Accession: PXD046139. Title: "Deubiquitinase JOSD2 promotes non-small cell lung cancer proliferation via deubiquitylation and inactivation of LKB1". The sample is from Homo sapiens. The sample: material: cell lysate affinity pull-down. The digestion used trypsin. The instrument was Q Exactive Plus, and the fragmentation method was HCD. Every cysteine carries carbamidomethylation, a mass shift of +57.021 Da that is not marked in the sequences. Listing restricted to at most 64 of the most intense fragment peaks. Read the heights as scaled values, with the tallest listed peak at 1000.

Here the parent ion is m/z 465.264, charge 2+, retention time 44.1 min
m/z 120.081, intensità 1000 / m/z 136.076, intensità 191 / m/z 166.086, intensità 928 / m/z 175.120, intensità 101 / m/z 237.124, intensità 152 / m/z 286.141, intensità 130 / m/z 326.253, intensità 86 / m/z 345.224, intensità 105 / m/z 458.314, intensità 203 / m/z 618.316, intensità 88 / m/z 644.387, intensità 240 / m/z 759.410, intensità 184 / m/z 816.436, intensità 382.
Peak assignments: {"175.120": "y1", "286.141": "b3", "345.224": "y3", "458.314": "y4", "644.387": "y5", "759.410": "y6", "816.436": "y7"}
Peptide call: LGN[Deamidated]WLAVR
P(correct): 99%
Competing matches: n/a
PTMs: deamidation on N3 | Formula: C43H68N12O11 | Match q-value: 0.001 | Source protein: Tight junction protein 2 (TJP2, Q9UDY2) | Position in protein: 642-649 | Measured neutral mass: 928.513 Da | Residues the ladder does not order: A6-V7